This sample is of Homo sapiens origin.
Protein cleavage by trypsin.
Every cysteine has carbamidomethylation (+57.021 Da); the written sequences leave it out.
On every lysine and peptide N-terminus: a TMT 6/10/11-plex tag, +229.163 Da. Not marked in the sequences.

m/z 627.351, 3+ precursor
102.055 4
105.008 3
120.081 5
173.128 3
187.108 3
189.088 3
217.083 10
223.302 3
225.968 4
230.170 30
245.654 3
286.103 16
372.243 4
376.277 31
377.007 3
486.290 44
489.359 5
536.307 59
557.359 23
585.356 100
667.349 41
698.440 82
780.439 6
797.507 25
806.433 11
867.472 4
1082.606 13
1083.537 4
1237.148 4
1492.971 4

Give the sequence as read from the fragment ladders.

The precursor is at m/z 627.351, its charge is 3+, and its neutral mass is 1879.031 Da.

Stepping through the y ions from the C-terminus, beginning from water plus a proton (19.018):
y1 376.277: +357.259 = K(+229.16)
y2 536.307: +160.030 = C(+57.02)
y3 667.349: +131.042 = M
y4 780.439: +113.090 = L/I
y5 867.472: +87.033 = S
y7 1083.537: +216.065 = a gap that may be D + T, or E + S (this step gives no order)
From the final y ion to the whole peptide (MH+): 796.50 = residues left unassigned

b-ion series, N-terminus onward, starting at 1.007 (a proton):
b2 372.243: +371.236 = perhaps A + A, after taking off the terminal +229.16
b3 486.290: +114.047 = N
b4 585.356: +99.066 = V
b5 698.440: +113.084 = L/I
b6 797.507: +99.067 = V

These singly charged ions give only part of the sequence: {371.236}NVLV{216.065}SLMCK. Mass does not tell L from I, so L stands for either.

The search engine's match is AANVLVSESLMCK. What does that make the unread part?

- (tmt)-AA: calculated 371.237, observed 371.236
- SE: calculated 216.075, observed 216.065
Total: 1879.031 Da calculated, 1879.031 Da from the precursor.

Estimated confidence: near certain
Peaks accounted for: b4 585.36 | b5 698.44 | y2 536.31 | b3 486.29 | y3 667.35 | y1 376.28 | whole tag 230.17 | b6 797.51 | a4 557.36 | b9-H2O 1082.61 | int(SE) 217.08 | y4 780.44 | imm. E 102.06 | y5 867.47 | y7 1083.54 | b2 372.24 | int(SE-CO) 189.09 | int(VS) 187.11